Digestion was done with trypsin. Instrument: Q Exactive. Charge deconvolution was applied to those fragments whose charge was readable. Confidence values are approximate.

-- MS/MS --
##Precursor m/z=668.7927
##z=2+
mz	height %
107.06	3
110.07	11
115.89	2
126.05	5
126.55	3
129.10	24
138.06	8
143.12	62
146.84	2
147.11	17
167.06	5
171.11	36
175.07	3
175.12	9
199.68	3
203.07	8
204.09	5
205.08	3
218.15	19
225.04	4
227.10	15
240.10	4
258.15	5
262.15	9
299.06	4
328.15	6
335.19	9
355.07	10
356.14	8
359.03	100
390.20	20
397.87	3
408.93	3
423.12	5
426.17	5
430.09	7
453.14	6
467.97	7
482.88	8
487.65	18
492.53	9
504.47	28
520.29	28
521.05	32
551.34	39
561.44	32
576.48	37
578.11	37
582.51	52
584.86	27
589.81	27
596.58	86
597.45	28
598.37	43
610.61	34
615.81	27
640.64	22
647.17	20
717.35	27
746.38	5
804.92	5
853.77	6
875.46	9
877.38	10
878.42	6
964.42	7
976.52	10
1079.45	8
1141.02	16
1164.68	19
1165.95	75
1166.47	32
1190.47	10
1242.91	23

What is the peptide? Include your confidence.
AVSDSC[Carbamidomethyl]GGNVGDAK
Reliability: confident

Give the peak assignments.
143.12 is a2 | 171.11 is b2 | 1166.47 is y12 | 717.35 is y8 | 129.10 is y1-H2O | 390.20 is y4 | 218.15 is y2 | 147.11 is y1 | 1190.47 is b13 | 877.38 is y9 | 1079.45 is y11 | 964.42 is y10 | 258.15 is b3

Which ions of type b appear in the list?
b2, b3 and b13.